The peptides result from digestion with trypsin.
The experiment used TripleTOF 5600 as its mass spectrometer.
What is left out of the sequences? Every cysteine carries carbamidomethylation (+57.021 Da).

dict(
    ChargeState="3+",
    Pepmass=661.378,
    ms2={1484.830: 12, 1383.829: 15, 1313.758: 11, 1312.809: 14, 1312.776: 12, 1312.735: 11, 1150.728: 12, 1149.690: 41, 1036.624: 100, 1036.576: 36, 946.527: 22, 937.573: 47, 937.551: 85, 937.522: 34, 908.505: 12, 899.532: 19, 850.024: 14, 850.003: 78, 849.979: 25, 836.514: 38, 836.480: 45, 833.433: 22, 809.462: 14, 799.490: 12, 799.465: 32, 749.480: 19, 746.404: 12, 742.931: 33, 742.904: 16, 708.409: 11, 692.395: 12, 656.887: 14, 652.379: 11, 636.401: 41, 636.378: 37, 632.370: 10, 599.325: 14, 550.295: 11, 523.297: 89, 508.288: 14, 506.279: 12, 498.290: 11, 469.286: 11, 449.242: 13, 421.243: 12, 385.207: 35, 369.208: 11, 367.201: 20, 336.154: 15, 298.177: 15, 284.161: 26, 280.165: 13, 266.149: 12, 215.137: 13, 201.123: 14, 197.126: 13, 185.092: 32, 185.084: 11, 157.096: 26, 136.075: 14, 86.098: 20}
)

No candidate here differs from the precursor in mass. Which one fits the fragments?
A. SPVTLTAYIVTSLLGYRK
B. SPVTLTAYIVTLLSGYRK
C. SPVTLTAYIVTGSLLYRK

A, sequence SPVTLTAYIVTSLLGYRK.

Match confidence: confident
Peak identities:
86.098  imm L/I
136.075  imm Y
157.096  a2
185.092  b2
201.123  int(VT)
266.149  b3-H2O
280.165  int(PVT-H2O)
284.161  b3
298.177  int(PVT)
336.154  int(TAY)
367.201  b4-H2O
385.207  b4
449.242  y3-NH3
469.286  y8++
498.290  b5
506.279  y4-NH3
523.297  y4
632.370  y17+++
636.378  y5
652.379  b7-H2O
656.887  y11++
692.395  y12++
742.931  y13++
749.480  y6
799.465  y14++
833.433  b8
836.514  y7
850.003  y15++
899.532  y16++
937.551  y8
946.527  b9
1036.624  y9
1149.690  y10
1312.776  y11
1484.830  y13